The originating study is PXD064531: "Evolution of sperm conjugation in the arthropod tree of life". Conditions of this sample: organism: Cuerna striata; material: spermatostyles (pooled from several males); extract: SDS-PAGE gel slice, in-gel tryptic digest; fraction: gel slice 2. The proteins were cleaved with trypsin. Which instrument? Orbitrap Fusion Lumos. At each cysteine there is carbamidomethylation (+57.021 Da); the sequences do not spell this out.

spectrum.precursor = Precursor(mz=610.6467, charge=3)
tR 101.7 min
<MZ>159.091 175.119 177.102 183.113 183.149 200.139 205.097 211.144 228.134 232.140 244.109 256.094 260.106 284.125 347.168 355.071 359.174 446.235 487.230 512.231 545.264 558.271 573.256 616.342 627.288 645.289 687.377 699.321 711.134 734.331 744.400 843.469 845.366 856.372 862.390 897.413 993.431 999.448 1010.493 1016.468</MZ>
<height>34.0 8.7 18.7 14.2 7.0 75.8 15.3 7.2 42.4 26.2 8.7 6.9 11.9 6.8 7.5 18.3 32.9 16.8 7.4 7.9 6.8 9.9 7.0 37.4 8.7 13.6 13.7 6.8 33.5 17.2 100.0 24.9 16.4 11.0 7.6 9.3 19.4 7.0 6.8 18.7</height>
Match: DSAEGIATELVGAGLVDGR - confident
Mods: none; Formula: C76H128N22O30; Bonds covered: 9 of 18; Source protein: non-specific serine/threonine protein kinase (g.40579, A0A1B6GMX9); Residues: 69-87; Neutral mass: 1828.918 Da
Labelled peaks: 175.119 (y1) | 232.140 (y2) | 347.168 (y3) | 446.235 (y4) | 616.342 (y6) | 687.377 (y7) | 744.400 (y8) | 843.469 (y9) | 573.256 (b6) | 256.094 (b3-H2O) | 856.372 (b9-H2O) | 228.134 (internal-VGA)